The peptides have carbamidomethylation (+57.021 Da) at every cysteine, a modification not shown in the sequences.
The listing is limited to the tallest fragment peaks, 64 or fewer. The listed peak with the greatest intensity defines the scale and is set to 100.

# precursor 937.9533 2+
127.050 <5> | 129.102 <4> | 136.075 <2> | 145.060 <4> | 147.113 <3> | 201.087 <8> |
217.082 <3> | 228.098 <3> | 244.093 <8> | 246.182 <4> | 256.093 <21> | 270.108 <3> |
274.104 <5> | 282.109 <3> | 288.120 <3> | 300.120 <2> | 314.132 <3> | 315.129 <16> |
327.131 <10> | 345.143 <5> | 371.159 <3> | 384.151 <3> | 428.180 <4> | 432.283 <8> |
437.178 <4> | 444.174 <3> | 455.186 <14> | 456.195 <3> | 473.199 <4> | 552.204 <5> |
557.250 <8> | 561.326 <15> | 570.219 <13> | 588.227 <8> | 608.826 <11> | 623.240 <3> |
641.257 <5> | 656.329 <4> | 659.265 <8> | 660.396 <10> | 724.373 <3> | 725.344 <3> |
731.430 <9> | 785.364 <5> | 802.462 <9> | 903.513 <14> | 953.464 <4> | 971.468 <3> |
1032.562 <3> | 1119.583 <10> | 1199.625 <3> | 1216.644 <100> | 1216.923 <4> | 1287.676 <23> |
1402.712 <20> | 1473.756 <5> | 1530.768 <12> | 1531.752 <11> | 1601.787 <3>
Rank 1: GSEAGADAPSETAAVESVVK
Match probability: 99%
Modified residues: none | Cleavages seen: 17 of 19 | Source protein: Cytochrome b5 heme-binding domain-containing protein (LOC101266944, A0A3Q7GQE6) | Protein positions: 212-231 | Protein's organism: Solanum lycopersicum
Peak identities:
mz,ion
1216.644,y12
1287.676,y13
256.093,b3-H2O
1402.712,y14
315.129,int AGAD
561.326,y5
455.186,b6-H2O
903.513,y9
570.219,b7-H2O
1530.768,y16
608.826,y12^2
660.396,y6
1119.583,y11
327.131,b4-H2O
802.462,y8
731.430,y7
432.283,y4
659.265,b8
244.093,int GAD
588.227,b7
201.087,int EA
345.143,b4
641.257,b8-H2O
1473.756,y15
274.104,b3
127.050,b2-H2O
145.060,b2
129.102,y1-H2O
473.199,b6
246.182,y2
371.159,int DAPS
1032.562,y10
270.108,int SEA-H2O
1199.625,y12-NH3
217.082,int SE
288.120,int SEA
1601.787,y17
147.113,y1
384.151,b5-H2O

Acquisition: Taxon: Solanum lycopersicum. Sample details: strain: Micro-Tom; material: stamens from 10 mm floral buds. Digestion: trypsin. Acquired on Q Exactive.